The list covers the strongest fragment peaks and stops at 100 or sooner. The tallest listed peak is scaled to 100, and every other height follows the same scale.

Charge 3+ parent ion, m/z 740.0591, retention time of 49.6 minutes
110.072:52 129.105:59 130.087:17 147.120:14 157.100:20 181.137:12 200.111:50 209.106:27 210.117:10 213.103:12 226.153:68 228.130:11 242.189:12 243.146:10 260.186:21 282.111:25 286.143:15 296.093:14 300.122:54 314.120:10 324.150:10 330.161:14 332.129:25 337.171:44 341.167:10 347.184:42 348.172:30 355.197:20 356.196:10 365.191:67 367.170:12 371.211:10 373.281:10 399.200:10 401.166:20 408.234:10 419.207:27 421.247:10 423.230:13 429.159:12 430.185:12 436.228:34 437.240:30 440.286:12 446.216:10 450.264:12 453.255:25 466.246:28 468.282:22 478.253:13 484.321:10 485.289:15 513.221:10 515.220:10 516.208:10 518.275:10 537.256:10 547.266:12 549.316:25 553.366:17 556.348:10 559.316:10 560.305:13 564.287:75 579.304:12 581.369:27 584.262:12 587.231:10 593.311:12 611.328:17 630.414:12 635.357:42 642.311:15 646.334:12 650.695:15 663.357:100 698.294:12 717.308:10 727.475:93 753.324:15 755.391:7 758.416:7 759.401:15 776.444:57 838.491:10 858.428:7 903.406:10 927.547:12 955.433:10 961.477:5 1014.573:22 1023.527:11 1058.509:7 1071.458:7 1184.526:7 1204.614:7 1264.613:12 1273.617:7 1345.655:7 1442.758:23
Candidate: NLHAQVLPSDESAEPKEILK
Reliability: confident, 99%
Close rivals: nothing close
Formula: C97H160N26O33
Calculated monoisotopic mass: 2217.1641 Da
Mass error: -3.9 ppm
Intensity explained: 46%
Bond coverage: 10 of 19
Protein match: ABC-type transporter, ATPase component (Cgl1562, Q8NQ77)
Location: 8-27
Neutral mass: 2217.155 Da
Stretches of unproven order: N1-H3, P8-E11, A13-E14, K16-E17, I18-K20
Peak assignments: y3 = 373.281; y5 = 630.414; y6 = 727.475; y8 = 927.547; y9 = 1014.573; y13 = 1442.758; b3 = 365.191; b4 = 436.228; b5 = 564.287; b6 = 663.357; b7 = 776.444; b11 = 1204.614; y1-NH3 = 130.087; y4-H2O = 484.321; y4-NH3 = 485.289; y7-H2O = 838.491; b3-H2O = 347.184; b3-NH3 = 348.172; b4-NH3 = 419.207; b5-NH3 = 547.266; b6-NH3 = 646.334; b7-H2O = 758.416; b7-NH3 = 759.401; b10-NH3 = 1058.509; b12-H2O = 1273.617; b13-NH3 = 1345.655; a4 = 408.234; a6 = 635.357; internal EPK = 355.197; internal PSDE = 429.159; internal PKEI = 468.282; internal PKEIL = 581.369; internal PSDESA = 587.231; Imm-H = 110.072

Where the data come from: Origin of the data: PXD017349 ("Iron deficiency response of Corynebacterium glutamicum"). Sample source (organism): Corynebacterium glutamicum ATCC 13032. Conditions of this sample: strain: ATCC 13032; genotype: wild type; material: cells; medium: glucose minimal medium; time: late exponential phase; treatment: regular iron; dose: 36 µM iron. Protease used: trypsin. Acquired on TripleTOF 6600.